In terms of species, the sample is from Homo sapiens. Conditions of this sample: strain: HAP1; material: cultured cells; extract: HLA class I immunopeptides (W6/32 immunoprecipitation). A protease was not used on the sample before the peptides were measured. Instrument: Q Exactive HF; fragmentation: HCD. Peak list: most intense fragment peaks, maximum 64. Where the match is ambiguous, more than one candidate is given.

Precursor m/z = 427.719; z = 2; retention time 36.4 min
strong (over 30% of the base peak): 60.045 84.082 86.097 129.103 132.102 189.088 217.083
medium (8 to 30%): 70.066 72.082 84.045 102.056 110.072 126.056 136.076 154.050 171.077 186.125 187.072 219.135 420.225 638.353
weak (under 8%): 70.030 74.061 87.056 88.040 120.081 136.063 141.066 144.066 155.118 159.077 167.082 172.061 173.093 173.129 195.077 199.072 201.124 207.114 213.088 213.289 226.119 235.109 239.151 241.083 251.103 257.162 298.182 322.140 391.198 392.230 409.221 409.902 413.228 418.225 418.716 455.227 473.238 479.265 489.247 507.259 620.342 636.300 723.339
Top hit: SEGKAYSL
Certainty: very strong
PTMs: none; Formula: C37H59N9O14; Matched intensity: 67%; Source protein: Regulator of chromosome condensation (RCC1, P18754); Location: 311-318; Organism: Homo sapiens; Neutral mass: 853.423 Da; Order taken from the database: S1-E2, G3-A5
Explained peaks:
60.045,a1
84.045,immonium E-H2O
84.082,immonium K-NH3
86.097,immonium L/I
102.056,immonium E
132.102,y1
136.076,immonium Y
159.077,int(EG-CO)
186.125,int(GK)
187.072,int(EG)
189.088,a2
199.072,b2-H2O
201.124,y2-H2O
207.114,int(AY-CO)
217.083,b2
219.135,y2
235.109,int(AY)
251.103,int(YS)
257.162,int(GKA)
322.140,int(AYS)
418.716,parent-H2O++
420.225,int(GKAY)
455.227,b5-H2O
473.238,b5
620.342,y6-H2O
636.300,b6
638.353,y6
723.339,b7